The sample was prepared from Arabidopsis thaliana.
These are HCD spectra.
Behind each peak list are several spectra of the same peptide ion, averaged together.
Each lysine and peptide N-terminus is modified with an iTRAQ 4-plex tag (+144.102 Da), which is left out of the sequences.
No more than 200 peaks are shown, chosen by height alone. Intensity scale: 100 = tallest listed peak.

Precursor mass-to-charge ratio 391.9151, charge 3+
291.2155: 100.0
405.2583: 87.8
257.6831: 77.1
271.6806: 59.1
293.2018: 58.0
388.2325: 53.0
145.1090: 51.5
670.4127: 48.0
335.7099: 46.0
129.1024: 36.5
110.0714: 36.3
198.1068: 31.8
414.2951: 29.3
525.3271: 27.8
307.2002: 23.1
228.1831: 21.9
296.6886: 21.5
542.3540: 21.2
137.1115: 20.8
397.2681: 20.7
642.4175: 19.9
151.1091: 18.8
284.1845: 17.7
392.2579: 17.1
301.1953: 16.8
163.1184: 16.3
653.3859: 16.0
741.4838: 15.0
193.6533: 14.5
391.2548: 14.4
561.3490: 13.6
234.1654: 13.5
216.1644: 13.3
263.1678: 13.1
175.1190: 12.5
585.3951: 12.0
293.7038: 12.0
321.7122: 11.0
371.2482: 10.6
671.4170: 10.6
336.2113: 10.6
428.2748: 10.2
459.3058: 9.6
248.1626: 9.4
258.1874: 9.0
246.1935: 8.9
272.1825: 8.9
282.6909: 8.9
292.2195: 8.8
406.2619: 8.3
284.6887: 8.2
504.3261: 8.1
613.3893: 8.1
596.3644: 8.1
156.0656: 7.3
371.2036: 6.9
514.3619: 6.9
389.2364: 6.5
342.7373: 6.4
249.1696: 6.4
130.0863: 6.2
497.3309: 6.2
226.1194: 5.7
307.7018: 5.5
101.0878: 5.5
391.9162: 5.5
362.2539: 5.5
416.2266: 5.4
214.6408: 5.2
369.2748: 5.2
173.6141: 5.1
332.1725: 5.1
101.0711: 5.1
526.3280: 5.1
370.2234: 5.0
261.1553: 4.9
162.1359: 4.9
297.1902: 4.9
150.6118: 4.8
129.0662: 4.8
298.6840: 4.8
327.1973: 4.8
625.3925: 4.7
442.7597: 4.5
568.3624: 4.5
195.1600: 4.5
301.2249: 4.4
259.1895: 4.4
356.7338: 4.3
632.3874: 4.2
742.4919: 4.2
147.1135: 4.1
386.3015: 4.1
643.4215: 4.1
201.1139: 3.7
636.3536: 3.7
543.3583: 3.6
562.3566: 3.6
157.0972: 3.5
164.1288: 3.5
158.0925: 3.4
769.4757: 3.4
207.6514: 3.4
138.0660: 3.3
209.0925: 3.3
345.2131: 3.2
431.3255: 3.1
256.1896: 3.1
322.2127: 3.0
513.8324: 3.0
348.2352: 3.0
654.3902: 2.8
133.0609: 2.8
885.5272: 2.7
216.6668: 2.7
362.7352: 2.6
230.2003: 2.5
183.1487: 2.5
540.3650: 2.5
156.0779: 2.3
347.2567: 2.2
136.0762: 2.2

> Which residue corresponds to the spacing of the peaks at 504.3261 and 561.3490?
The gap amounts to 57.0229; the matching residue is glycine (G) at residue mass 57.0215.

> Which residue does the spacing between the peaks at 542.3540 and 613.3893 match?
The match is alanine (A): gap 71.0353, residue mass 71.0371.

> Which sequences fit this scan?
RLQAGVNK
Est. probability: 99%
Alternative assignments: -

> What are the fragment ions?
Imm-Q (101.0711), internal AG (129.0662), internal GV-CO (129.1024), tag ion (145.1090), b1^2 (151.1091), internal GV (157.0972), b2^2 (207.6514), b3-NH3^2 (263.1678), b3^2 (271.6806), b3^2 M+1 (272.1825), y1 (291.2155), y1 M+1 (292.2195), b4-NH3^2 (298.6840), b4^2 (307.2002), b4^2 M+1 (307.7018), b5-NH3^2 (327.1973), b5^2 (335.7099), b5^2 M+1 (336.2113), a2 (386.3015), y2-NH3 (388.2325), y2-NH3 M+1 (389.2364), precursor^3 (391.9162), b2-NH3 (397.2681), y2 (405.2583), y2 M+1 (406.2619), b2 (414.2951), y3 (504.3261), a3 (514.3619), b3-NH3 (525.3271), b3-NH3 M+1 (526.3280), b3 (542.3540), b3 M+1 (543.3583), y4 (561.3490), y4 M+1 (562.3566), a4 (585.3951), b4-NH3 (596.3644), b4 (613.3893), y5 (632.3874), a5 (642.4175), a5 M+1 (643.4215), b5-NH3 (653.3859), b5-NH3 M+1 (654.3902), b5 (670.4127), b5 M+1 (671.4170), a6 (741.4838), a6 M+1 (742.4919), b6 (769.4757)

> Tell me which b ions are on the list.
b1, b2, b3, b4, b5 and b6.

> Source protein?
Chaperonin 60 subunit beta 1, chloroplastic (CPN60B1, P21240), residues 70 to 77.

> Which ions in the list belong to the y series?
y1, y2, y3, y4 and y5.

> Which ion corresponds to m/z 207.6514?
The peak at m/z 207.6514 comes from b2^2, that is, the first 2 residues (RL), charge 2+.